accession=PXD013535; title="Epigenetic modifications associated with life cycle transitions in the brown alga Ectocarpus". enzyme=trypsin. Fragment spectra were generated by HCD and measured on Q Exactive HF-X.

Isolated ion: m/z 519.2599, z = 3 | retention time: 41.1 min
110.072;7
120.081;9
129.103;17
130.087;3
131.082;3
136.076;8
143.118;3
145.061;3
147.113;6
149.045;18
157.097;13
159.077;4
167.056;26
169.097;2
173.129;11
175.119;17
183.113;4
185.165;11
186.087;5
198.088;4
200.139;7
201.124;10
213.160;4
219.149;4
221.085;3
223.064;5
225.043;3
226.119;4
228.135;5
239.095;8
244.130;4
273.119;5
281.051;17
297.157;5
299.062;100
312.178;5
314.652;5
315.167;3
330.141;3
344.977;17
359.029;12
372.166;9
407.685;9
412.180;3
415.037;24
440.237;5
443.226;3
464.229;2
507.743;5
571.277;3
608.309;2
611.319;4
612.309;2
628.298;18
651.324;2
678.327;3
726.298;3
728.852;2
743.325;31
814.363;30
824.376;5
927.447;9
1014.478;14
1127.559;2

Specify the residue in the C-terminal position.
Arginine (R).

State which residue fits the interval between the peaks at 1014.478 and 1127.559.
Gap of 113.081 observed, consistent with residue mass 113.084 for leucine or isoleucine (L/I).

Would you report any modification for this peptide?
Modified: yes (deamidation on N10).

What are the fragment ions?
175.119 y1 +R; 312.178 y2 +H; 440.237 y3 +Q; 571.277 y4 +M; 628.298 y5 +G; 314.652 y5^2; 743.325 y6 +N[+0.9840]; 372.166 y6^2; 814.363 y7 +A; 407.685 y7^2; 927.447 y8 +L; 464.229 y8^2; 1014.478 y9 +S; 507.743 y9^2; 1127.559 y10 +L; 728.852 y14^2; 157.097 b2 +VG; 244.130 b3 +S; 315.167 b4 +A; 726.298 y6-NH3; 226.119 b3-H2O; 297.157 b4-H2O; 412.180 b5-NH3; 611.319 b7-H2O; 129.103 a2; 273.119 int. SAN; 330.141 int. GSAN; 110.072 Imm-H

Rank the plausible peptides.
VGSANLSLAN[+0.9840]GMQHR (prob. 99%)

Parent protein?
Uncharacterized protein (Esi_0189_0025, D7FPF1), residues 286 to 300.

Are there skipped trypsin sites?
Zero.

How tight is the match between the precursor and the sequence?
m/z calculated: 519.2597. Resulting error: +0.4 ppm.